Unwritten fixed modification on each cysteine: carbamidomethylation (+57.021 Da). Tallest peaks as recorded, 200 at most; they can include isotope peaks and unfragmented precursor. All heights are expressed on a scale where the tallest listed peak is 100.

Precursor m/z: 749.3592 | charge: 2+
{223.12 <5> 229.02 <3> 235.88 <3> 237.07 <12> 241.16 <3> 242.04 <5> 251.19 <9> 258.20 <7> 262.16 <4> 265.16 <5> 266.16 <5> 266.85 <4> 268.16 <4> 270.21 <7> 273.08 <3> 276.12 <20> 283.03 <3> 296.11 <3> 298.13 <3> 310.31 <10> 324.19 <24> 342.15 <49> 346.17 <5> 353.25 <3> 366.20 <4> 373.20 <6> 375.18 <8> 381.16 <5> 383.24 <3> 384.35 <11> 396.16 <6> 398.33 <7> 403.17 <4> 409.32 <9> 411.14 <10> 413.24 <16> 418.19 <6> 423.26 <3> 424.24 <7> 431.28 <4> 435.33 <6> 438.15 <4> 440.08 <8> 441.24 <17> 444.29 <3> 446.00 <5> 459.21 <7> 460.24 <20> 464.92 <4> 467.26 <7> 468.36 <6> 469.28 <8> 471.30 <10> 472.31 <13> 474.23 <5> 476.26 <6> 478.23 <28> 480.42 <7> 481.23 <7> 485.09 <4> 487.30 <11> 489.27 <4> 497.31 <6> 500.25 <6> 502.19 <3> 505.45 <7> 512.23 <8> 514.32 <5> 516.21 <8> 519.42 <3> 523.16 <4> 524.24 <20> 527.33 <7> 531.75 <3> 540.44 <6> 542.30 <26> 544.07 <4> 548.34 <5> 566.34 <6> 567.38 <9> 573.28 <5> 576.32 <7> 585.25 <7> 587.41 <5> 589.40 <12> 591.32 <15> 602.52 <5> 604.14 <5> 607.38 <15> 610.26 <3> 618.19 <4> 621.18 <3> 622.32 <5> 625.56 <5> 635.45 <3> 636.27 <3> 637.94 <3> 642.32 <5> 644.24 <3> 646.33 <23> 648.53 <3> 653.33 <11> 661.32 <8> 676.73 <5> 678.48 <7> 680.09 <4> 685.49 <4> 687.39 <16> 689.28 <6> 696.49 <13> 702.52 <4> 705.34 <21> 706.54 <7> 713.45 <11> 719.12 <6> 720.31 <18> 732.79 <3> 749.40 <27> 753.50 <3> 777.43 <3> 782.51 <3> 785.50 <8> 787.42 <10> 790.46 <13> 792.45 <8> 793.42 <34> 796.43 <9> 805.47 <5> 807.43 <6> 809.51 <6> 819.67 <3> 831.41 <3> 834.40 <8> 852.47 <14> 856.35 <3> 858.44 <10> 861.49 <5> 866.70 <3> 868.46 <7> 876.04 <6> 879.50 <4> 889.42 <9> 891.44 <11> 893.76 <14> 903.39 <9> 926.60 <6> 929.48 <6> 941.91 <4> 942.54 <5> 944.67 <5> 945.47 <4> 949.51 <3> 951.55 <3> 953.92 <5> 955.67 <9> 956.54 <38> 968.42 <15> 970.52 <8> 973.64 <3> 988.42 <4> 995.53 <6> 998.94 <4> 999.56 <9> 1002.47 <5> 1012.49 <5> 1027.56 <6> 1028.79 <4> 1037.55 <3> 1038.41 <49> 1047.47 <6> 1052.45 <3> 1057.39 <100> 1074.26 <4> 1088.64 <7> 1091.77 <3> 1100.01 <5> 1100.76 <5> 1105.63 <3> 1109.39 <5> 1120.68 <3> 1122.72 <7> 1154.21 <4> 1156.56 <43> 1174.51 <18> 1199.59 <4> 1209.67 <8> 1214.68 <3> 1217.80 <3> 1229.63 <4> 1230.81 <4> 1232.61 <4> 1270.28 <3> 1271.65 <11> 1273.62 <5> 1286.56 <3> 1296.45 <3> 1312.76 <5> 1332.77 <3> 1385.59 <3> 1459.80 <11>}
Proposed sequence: FGHVTYFWNGNR
Probability correct: 99%
Chemical formula: C71H92N20O17 | Theoretical neutral mass: 1496.6949 Da | Share of listed intensity explained: 32% | Cleavages seen: 8 of 11 | Order not shown by the fragments: F1-H3, N11-R12
Peaks accounted for: 346.17 y(3), 460.24 y(4), 646.33 y(5), 793.42 y(6), 956.54 y(7), 1057.39 y(8), 1156.56 y(9), 342.15 b(3), 441.24 b(4), 542.30 b(5), 705.34 b(6), 852.47 b(7), 1038.41 b(8), 1209.67 b(10), 324.19 b(3)-H2O, 423.26 b(4)-H2O, 524.24 b(5)-H2O, 687.39 b(6)-H2O, 834.40 b(7)-H2O, 413.24 a(4), 514.32 a(5)

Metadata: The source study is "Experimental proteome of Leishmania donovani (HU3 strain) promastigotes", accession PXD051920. Derived from Leishmania donovani. Deep proteome profiling of Leishmania donovani HU3 promastigotes used for proteogenomic re-annotation of the genome, including new protein-coding genes, N-terminal extensions and post-translational modifications. A single cultured sample was digested by different procedures (S-Trap or in-gel, trypsin or chymotrypsin) and analysed by LC-MS/MS; there are no experimental groups. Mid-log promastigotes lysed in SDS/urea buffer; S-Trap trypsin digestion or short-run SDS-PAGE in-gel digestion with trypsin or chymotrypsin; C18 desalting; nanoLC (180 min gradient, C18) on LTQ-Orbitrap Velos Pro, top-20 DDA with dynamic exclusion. The sample: strain: HU3; material: promastigote cells; time: mid-logarithmic growth phase; medium: RPMI with 10% fetal bovine serum and hemin. The peptides result from digestion with trypsin. Instrument for these spectra: LTQ Orbitrap Velos. Fragment masses are of low resolution, good to about 0.5 m/z.